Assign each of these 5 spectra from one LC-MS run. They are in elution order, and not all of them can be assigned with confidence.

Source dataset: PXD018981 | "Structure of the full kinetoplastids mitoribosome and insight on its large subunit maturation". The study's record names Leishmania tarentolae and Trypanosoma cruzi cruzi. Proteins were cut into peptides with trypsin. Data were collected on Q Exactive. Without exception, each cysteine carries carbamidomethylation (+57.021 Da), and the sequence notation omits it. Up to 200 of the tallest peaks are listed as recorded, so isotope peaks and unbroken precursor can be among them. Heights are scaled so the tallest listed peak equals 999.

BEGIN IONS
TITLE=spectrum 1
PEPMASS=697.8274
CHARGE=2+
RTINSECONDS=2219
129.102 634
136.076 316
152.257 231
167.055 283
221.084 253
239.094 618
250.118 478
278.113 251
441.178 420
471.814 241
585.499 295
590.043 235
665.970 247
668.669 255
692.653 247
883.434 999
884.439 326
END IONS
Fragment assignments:
883.434	y9
278.113	b2
441.178	b3
250.118	a2
136.076	imm. Y
884.439	y9 isotope
Rank 1: NYYAPHTSSAGAR (confidence 65%)

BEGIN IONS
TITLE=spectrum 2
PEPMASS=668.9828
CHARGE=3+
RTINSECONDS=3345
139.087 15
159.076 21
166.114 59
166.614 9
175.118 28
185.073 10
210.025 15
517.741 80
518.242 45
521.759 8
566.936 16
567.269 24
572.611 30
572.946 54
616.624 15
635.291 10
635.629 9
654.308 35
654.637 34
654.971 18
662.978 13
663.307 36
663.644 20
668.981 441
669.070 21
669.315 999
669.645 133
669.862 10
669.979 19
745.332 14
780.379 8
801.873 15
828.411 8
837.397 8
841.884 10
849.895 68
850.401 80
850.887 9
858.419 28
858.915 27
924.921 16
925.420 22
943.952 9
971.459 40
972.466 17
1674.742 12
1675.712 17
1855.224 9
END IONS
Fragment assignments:
175.118	y1
166.114	y2++
517.741	y9++
858.419	y15++
572.611	y15+++
159.076	b2
971.459	b9
521.759	b10++
1674.742	b16
849.895	y15-NH3++
662.978	parent-H2O+++
663.307	parent-NH3+++
668.981	parent+++
166.614	y2++ isotope
518.242	y9++ isotope
572.946	y15+++ isotope
663.644	parent-NH3+++ isotope
669.315	parent+++ isotope
669.645	parent+++ 2nd isotope
669.979	parent+++ 3rd isotope
850.401	y15-NH3++ isotope
858.915	y15++ isotope
972.466	b9 isotope
Rank 1: TGMPLAREDASGMNNERR (confidence 90%)
Calculated mass: 2003.9265 Da
Explained intensity: 86%
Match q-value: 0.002
Order not shown by the fragments: T1-G2, P4-D9, S11-E16

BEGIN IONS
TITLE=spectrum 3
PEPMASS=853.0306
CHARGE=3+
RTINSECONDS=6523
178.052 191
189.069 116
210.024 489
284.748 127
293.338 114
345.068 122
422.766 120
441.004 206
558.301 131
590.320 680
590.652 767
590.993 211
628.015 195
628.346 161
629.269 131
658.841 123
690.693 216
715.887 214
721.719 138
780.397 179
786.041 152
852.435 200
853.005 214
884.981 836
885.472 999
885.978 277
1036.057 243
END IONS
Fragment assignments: none
Rank 1: unknown

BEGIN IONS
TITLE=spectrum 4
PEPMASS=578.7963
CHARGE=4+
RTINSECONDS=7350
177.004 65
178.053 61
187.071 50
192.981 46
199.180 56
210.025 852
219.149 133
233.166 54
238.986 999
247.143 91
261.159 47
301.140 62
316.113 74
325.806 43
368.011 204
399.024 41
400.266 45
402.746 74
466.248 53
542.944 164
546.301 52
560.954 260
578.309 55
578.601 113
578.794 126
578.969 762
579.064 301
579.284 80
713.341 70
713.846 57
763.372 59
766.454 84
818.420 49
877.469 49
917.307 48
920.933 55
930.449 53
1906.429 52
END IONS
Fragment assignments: none
Rank 1: no peptide assigned

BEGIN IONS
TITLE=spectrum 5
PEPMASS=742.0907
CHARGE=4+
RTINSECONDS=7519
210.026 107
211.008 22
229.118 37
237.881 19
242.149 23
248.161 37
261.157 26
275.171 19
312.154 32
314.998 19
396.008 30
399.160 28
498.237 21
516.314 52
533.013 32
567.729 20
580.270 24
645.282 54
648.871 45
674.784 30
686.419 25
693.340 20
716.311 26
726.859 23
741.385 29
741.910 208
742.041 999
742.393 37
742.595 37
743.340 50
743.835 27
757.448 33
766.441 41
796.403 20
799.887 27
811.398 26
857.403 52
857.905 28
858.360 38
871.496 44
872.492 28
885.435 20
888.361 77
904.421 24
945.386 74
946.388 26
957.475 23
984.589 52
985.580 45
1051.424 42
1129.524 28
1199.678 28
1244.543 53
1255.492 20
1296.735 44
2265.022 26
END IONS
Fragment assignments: none
Rank 1: not identified
Some peaks fit a peptide that may have been co-isolated: WPDVINAAVQIQK/2 at m/z 741.41, with y2 275.171, b4 498.237, y4 516.314, y6 686.419, b7 796.403, y8 871.496, y9 984.589